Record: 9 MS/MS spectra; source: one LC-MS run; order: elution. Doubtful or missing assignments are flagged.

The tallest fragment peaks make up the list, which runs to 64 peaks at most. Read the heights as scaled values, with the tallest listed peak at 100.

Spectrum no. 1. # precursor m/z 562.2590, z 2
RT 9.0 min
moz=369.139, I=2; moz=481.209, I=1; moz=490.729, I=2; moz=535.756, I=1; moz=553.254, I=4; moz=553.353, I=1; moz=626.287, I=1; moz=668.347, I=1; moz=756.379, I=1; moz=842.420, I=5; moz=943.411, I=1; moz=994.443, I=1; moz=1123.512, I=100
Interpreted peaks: 668.347 [y_6], 842.420 [y_8], 626.287 [b_7], 481.209 [y_4-NH3], 553.254 [precursor-H2O++]
Proposed peptide: SGHSSGLGHRE
How sure: 90%
Other candidates: nothing close
Elemental formula: C44H70N18O17

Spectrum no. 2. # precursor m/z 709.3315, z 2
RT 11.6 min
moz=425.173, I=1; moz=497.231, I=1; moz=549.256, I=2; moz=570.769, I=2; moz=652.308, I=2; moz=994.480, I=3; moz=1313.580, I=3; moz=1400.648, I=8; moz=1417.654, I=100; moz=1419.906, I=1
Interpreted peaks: 549.256 [y_5], 570.769 [y_10++], 652.308 [y_11++], 1417.654 [precursor]
Proposed peptide: NYFMQGKSASER
How sure: 85%
Other candidates: something unlisted, probability 15%
Elemental formula: C60H92N18O20S

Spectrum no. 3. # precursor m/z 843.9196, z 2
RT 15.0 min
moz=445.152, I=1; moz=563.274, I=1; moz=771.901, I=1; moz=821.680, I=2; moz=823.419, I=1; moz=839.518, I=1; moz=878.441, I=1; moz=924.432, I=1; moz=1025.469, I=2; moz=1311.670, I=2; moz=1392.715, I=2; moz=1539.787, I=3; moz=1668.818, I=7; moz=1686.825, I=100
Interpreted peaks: 924.432 [y_8], 1025.469 [y_9], 563.274 [b_5], 878.441 [b_8], 1392.715 [b_13], 1539.787 [b_14], 1686.825 [precursor]
Proposed peptide: FKTADVTDTKGVEFE
How sure: 90%
Other candidates: nothing close
Elemental formula: C75H115N17O27

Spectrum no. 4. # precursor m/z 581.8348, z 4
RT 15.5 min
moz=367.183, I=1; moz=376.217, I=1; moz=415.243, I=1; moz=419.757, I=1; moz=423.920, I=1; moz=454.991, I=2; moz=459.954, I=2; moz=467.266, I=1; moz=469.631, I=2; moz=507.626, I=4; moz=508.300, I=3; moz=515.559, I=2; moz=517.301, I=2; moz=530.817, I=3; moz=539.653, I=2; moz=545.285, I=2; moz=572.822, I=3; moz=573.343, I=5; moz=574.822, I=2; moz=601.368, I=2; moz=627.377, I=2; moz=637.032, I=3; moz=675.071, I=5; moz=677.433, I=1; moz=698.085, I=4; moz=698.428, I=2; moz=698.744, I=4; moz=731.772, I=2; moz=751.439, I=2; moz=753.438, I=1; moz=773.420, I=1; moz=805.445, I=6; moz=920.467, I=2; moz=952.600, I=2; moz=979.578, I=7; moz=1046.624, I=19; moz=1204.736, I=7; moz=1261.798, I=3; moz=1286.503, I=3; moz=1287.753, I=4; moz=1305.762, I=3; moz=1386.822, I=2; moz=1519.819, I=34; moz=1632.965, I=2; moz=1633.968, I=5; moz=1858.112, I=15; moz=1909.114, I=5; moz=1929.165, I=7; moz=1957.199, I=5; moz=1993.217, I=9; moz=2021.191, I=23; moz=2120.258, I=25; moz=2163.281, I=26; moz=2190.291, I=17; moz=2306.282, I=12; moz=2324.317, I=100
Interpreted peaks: 805.445 [y_7], 920.467 [y_8], 1204.736 [b_10], 539.653 [b_14+++], 1858.112 [b_16], 2021.191 [b_17], 2120.258 [b_18], 751.439 [b_13-H2O++], 2324.317 [precursor], 601.368 [int(PKLYV)]
Proposed peptide: LRTRIEPIPKTVDPKLYVAD
How sure: 75%
Other candidates: something unlisted, probability 25%

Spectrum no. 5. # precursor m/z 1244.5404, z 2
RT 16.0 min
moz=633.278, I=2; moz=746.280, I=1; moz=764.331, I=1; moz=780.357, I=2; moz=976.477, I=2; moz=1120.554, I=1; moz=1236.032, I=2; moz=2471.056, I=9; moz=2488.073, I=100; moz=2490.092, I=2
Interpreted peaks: 633.278 [y_5], 780.357 [y_6], 976.477 [y_8], 764.331 [b_6], 1236.032 [precursor-NH3++]
Proposed peptide: [Acetyl]-AMQYDLSTTGGNSGSPVFNEKNE
How sure: 30%
Other candidates: something unlisted, probability 70%

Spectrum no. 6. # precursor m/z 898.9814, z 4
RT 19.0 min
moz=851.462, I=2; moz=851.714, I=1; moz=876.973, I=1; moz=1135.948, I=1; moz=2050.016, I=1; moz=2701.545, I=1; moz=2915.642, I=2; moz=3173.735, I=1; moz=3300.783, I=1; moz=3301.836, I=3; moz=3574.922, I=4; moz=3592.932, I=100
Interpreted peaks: none
Proposed peptide: no confident match

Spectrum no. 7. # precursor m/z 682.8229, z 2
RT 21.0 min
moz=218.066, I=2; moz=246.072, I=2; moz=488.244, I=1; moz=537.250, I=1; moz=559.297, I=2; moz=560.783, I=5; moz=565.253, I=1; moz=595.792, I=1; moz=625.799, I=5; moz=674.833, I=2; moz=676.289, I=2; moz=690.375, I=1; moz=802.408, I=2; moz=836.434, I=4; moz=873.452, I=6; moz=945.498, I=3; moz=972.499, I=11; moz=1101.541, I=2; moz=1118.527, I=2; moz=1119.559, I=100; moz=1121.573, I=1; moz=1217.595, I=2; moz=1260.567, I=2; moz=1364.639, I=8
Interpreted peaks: 836.434 [y_7], 1119.559 [y_9], 625.799 [y_10++], 676.289 [b_5], 1118.527 [b_9], 1217.595 [b_10], 1101.541 [y_9-H2O], 1364.639 [precursor], 802.408 [int(PWFKGW)]
Proposed peptide: NMPWFKGWAVE
How sure: 99%
Other candidates: nothing close
Elemental formula: C66H89N15O15S

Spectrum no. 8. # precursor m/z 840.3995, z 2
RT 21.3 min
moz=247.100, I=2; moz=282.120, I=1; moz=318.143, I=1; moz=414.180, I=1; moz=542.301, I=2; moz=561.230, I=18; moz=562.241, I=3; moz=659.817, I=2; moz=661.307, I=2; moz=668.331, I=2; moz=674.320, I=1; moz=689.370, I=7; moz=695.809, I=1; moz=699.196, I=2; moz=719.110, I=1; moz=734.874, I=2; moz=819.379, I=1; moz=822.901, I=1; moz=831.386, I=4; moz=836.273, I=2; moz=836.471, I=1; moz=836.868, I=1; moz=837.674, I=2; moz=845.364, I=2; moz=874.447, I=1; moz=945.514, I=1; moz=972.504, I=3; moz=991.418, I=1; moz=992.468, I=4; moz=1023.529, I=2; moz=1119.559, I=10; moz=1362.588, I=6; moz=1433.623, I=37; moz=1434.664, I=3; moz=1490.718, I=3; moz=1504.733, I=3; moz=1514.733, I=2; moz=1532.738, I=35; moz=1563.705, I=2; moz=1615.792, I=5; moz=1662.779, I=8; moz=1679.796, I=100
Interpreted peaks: 689.370 [y_6], 1119.559 [y_9], 561.230 [b_5], 991.418 [b_8], 1532.738 [b_13], 1514.733 [b_13-H2O], 1504.733 [a_13], 831.386 [precursor-H2O++]
Proposed peptide: [Delta:H(2)C(2)]-VSSNM[Oxidation]PWFKGWAVE
How sure: 35%
Other candidates: something unlisted, probability 65%

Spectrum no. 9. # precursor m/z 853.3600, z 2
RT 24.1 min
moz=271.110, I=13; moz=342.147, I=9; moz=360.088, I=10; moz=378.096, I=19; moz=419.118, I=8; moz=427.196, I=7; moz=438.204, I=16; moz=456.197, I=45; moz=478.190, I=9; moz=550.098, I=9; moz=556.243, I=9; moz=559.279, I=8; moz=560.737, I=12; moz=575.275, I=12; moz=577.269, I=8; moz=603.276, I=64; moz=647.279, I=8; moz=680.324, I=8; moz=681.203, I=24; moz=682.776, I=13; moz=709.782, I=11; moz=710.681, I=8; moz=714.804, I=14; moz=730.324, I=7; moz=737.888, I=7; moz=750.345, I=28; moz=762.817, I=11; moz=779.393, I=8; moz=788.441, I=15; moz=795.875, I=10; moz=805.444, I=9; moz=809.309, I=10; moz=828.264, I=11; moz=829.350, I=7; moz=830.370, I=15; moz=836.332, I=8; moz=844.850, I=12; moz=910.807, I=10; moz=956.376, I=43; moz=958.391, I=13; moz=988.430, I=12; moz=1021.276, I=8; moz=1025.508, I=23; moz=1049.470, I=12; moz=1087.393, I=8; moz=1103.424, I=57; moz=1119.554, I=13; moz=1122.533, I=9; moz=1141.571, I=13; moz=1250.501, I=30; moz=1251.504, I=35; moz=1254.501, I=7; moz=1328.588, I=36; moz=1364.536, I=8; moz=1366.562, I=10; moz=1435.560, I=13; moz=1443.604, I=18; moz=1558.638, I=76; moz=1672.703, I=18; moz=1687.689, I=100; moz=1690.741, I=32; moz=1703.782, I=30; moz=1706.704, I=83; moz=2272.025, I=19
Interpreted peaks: 681.203 [y_6], 828.264 [y_7], 956.376 [y_8], 1103.424 [y_9], 1250.501 [y_10], 1364.536 [y_11], 682.776 [y_11++], 1435.560 [y_12], 603.276 [b_5], 750.345 [b_6], 1025.508 [b_8], 1328.588 [b_11], 1443.604 [b_12], 1558.638 [b_13], 709.782 [y_12-NH3++], 438.204 [b_4-H2O], 1122.533 [b_9-H2O], 844.850 [precursor-NH3++], 419.118 [int(DGMD)], 1251.504 [y_10 isotope]
Proposed peptide: [Acetyl]-IDANFFKFDGMDDE
How sure: 75%
Other candidates: something unlisted, probability 25%

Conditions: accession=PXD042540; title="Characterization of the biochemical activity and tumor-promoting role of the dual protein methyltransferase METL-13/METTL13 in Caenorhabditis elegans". The material is from Caenorhabditis elegans. Mixed-stage worm extracts; EEF-1A enriched on strong cation exchange spin columns, gel band (~50 kDa) excised, in-gel chymotrypsin or Glu-C digestion, C18 desalting; nanoLC-MS/MS on Q Exactive or timsTOF Pro. Digestion enzyme: Glu-C.